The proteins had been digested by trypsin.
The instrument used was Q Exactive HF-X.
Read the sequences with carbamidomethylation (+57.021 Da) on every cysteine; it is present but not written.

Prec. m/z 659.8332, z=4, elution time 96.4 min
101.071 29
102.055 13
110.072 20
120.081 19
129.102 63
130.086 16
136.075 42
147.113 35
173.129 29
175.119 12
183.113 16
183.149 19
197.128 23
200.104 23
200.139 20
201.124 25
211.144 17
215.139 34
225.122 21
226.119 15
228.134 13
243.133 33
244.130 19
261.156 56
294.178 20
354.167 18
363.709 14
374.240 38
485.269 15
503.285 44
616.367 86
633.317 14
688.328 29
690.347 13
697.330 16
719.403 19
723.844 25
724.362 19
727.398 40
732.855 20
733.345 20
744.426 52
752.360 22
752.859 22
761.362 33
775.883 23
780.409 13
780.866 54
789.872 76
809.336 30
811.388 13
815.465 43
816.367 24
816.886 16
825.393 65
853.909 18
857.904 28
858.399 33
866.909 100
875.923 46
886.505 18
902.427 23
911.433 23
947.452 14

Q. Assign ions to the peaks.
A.
147.113: y1
261.156: y2
374.240: y3
503.285: y4
616.367: y5
744.426: y6
815.465: y7
886.505: y8
243.133: b2
697.330: b11 2+
732.855: b12 2+
761.362: b13 2+
789.872: b14 2+
825.393: b15 2+
875.923: b16 2+
911.433: b17 2+
129.102: y1-H2O
130.086: y1-NH3
244.130: y2-NH3
485.269: y4-H2O
727.398: y6-NH3
363.709: y6-H2O 2+
225.122: b2-H2O
354.167: b3-H2O
733.345: b6-H2O
688.328: b11-H2O 2+
723.844: b12-H2O 2+
752.360: b13-H2O 2+
752.859: b13-NH3 2+
780.866: b14-H2O 2+
816.886: b15-NH3 2+
866.909: b16-H2O 2+
902.427: b17-H2O 2+
102.055: a1
215.139: a2
200.104: int(AQ)
200.139: int(LN-CO)
228.134: int(LN)
101.071: Imm-Q
110.072: Imm-H

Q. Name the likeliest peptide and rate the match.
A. ELEELHERLDEAGGATAAQLELNK [firm, 99%]

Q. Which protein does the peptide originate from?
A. Myosin tail domain-containing protein (DPMN_036197, A0A9D4MAI0, Dreissena polymorpha), residues 346 to 369 (other genes whose proteins hold it: 1).

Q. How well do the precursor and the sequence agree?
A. By calculation the m/z is 659.8345, which means an error of -2.0 ppm.